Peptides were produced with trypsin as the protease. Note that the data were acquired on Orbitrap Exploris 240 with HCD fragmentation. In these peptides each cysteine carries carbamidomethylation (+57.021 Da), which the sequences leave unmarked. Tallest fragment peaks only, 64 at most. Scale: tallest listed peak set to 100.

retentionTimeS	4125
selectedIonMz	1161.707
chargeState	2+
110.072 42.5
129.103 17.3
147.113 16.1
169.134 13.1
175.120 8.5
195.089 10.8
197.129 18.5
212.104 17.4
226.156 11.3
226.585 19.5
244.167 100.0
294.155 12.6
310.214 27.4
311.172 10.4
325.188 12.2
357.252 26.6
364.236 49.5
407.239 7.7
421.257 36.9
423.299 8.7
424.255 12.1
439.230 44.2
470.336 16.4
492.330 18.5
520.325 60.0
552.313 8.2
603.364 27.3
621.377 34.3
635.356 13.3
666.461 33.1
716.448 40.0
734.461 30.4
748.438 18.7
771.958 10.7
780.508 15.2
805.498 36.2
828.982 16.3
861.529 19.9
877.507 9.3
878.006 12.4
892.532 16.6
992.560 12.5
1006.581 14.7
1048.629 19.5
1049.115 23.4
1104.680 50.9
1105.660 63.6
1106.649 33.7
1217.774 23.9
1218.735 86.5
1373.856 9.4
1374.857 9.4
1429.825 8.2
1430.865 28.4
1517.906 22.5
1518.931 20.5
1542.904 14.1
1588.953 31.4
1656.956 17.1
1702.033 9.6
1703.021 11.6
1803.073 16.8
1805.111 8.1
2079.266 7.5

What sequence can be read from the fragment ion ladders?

For precursor m/z 1161.707 and charge 2+: neutral mass 2321.399 Da.

y series, C-terminal residue first, counted from water plus a proton (19.018):
y1 147.113: +128.095 = K
y2 244.167: +97.054 = P
y3 357.252: +113.085 = L/I
y4 470.336: +113.084 = L/I
y6 666.461: +196.125 = a gap consistent with P + V
y7 780.508: +114.047 = N
y ion 1104.680: +324.172 = a gap, not read here
y ion 1217.774: +113.094 = L/I
y ion 1373.856: +156.082 = a gap consistent with R, or G + V
y ion 1430.865: +57.009 = G
y ion 1517.906: +87.041 = S
y ion 1588.953: +71.047 = A
y ion 1702.033: +113.080 = L/I
y ion 1803.073: +101.040 = T
MH+ exceeds the last y ion by 519.33, corresponding to a gap, not read here

Series: b; read from: N-terminus; start: a proton (1.007):
b ion 364.236: +363.229 = a gap, not read here
b ion 421.257: +57.021 = G
b ion 520.325: +99.068 = V
b ion 621.377: +101.052 = T
b ion 734.461: +113.084 = L/I
b ion 805.498: +71.037 = A
b ion 892.532: +87.034 = S
b ion 1006.581: +114.049 = possibly N, or G + G
b ion 1105.660: +99.079 = V
b ion 1218.735: +113.075 = L/I
b ion 1429.825: +211.090 = a gap consistent with N + P
b ion 1542.904: +113.079 = L/I
b ion 1656.956: +114.052 = N

Joining the ladders at b 1006.581 and y 1373.856: 57.02 = G

Together the steps give (363.229 Da)GVTLASGGVL(211.090 Da)LN(196.125 Da)LLPK, with each open stretch written as its mass. L is written for L/I.

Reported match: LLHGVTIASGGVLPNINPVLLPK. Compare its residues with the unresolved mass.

The gap of 363.229 is LLH, calculated 363.227.
The gap of 211.090 is PN, calculated 211.096.
The gap of 196.125 is PV, calculated 196.121.
Peptide mass: 2321.383 Da (calculated).

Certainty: confident
Fragment ions:
y1 +K 147.11
y2 +P 244.17
y3 +L 357.25
y4 +L 470.34
y6 +PV 666.46
y7 +N 780.51
y10 +PNI 1104.68
y11 +L 1217.77
y13 +GV 1373.86
y14 +G 1430.87
y15 +S 1517.91
y16 +A 1588.95
y17 +I 1702.03
y18 +T 1803.07
y21^2+ +HGV 1048.63
b3 +LLH 364.24
b4 +G 421.26
b5 +V 520.33
b6 +T 621.38
b7 +I 734.46
b8 +A 805.50
b9 +S 892.53
b11 +GG 1006.58
b12 +V 1105.66
b13 +L 1218.74
b15 +PN 1429.83
b16 +I 1542.90
b16^2+ 771.96
b17 +N 1656.96
b17^2+ 828.98
b18^2+ +P 877.51
b21 +VLL 2079.27
y1-18 129.10
y2-18 226.16
b6-18 603.36
b7-18 716.45
a5 492.33
internal PV-28 169.13
internal HG 195.09
internal PV 197.13
internal PN 212.10
internal VLP 310.21
internal NPV 311.17
internal LPN 325.19
internal PVLL 423.30
internal VLPN 424.26
internal PNIN 439.23
internal PNINPV 635.36
imm(H) 110.07
b18^2+ isotope 878.01
y13 isotope 1374.86